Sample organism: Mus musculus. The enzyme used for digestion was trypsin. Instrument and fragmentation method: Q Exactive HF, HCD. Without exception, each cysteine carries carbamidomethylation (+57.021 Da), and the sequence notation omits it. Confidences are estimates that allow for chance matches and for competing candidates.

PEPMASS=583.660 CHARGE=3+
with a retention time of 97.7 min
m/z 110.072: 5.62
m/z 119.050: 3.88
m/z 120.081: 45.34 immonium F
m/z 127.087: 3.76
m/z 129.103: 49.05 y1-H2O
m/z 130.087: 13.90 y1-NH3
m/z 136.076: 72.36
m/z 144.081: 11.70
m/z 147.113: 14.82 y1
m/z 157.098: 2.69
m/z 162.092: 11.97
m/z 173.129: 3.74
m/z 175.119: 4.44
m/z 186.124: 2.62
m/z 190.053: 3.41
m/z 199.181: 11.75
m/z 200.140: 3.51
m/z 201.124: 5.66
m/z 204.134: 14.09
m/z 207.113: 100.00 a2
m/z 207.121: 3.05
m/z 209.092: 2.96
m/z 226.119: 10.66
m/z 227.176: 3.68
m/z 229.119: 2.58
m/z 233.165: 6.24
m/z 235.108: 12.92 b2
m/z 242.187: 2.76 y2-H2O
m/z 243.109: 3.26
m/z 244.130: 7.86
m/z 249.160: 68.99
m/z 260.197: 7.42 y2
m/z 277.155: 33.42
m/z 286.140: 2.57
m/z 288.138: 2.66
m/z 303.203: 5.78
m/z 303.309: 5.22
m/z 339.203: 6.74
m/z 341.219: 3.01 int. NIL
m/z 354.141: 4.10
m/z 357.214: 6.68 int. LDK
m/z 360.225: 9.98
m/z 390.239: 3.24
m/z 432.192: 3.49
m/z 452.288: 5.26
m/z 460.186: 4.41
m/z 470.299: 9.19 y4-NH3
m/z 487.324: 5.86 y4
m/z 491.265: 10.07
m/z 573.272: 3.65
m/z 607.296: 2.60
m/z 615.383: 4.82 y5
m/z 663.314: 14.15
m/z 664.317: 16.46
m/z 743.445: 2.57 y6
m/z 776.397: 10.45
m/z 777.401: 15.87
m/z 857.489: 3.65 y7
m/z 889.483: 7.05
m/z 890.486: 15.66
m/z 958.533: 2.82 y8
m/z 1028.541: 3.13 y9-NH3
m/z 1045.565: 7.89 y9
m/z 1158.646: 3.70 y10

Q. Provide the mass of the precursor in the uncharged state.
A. Mass (neutral) 1747.958 Da, computed as (m/z − 1.00728) × 3.

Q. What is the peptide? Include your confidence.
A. SFLDKLSTNQQNILK
Posterior probability: 0.99
Probably co-isolated: YIIIGDMGVGK/2 at m/z 583.32, with y2 204.134, b2 277.155, y3 303.203, y4 360.225, b3 390.239, y5 491.265, y7 663.314, y8 776.397, y9 889.483